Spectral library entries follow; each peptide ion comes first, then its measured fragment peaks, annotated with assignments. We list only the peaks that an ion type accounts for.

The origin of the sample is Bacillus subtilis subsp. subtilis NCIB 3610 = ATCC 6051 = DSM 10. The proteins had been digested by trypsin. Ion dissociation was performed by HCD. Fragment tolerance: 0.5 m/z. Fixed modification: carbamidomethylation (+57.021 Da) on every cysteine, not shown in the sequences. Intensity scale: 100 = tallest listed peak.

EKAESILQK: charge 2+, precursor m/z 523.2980
240.20 54 b2-H2O, 257.14 10 y2-H2O,
258.19 42 b2, 275.26 15 y2,
329.19 11 b3, 359.25 50 y6++,
388.28 17 y3, 440.21 12 b4-H2O,
458.86 19 y8++, 514.52 59 parent-H2O++,
588.27 18 y5, 771.25 9 b7,
788.37 100 y7, 789.45 26 y7 iso1
Posterior probability: 0.99

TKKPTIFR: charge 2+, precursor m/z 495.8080
212.11 7 b2-H2O, 230.20 28 b2,
340.30 3 b3-H2O, 358.25 6 b3,
381.43 24 y6++, 487.00 12 parent-H2O++,
519.31 3 y4-NH3, 536.26 3 y4,
615.22 3 y5-H2O, 616.24 4 y5-NH3,
633.26 100 y5, 634.27 29 y5 iso1,
761.35 35 y6, 762.38 14 y6 iso1
Posterior probability: 0.95

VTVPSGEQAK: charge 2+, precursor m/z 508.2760
201.14 12 b2, 282.17 23 b3-H2O,
329.21 2 y3-NH3, 346.23 4 y3,
358.81 50 y7++, 408.27 8 y8++,
499.16 6 parent-H2O++, 532.23 6 y5,
533.22 1 y5 iso1, 619.32 14 y6,
620.34 2 y6 iso1, 698.25 3 y7-H2O,
716.30 100 y7, 717.34 18 y7 iso1,
815.39 14 y8, 916.41 4 y9,
917.41 1 y9 iso1
Posterior probability: 0.99

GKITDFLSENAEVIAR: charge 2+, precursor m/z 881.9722
246.20 33 y2, 271.24 20 a3,
281.23 78 b3-H2O, 299.18 87 b3,
359.22 36 y3, 383.24 17 b4-NH3,
400.29 25 b4, 458.19 50 y4,
515.27 33 b5, 587.28 16 y5,
644.29 14 b6-H2O, 658.37 17 y6,
662.18 17 b6, 772.34 31 y7,
775.33 16 b7, 901.35 27 y8,
988.35 100 y9, 1101.46 42 y10
Posterior probability: 0.99

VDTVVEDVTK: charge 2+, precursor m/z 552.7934
215.11 43 b2, 230.15 6 y2-H2O,
248.15 23 y2, 298.10 40 b3-H2O,
316.12 27 b3, 347.20 15 y3,
397.15 15 b4-H2O, 415.12 14 b4,
462.18 18 y4, 573.18 7 y5-H2O,
591.23 33 y5, 592.19 8 y5 iso1,
690.29 100 y6, 691.30 21 y6 iso1,
789.39 31 y7, 790.44 9 y7 iso1,
890.47 47 y8, 891.52 10 y8 iso1,
1005.42 25 y9, 1006.44 10 y9 iso1
Posterior probability: 0.99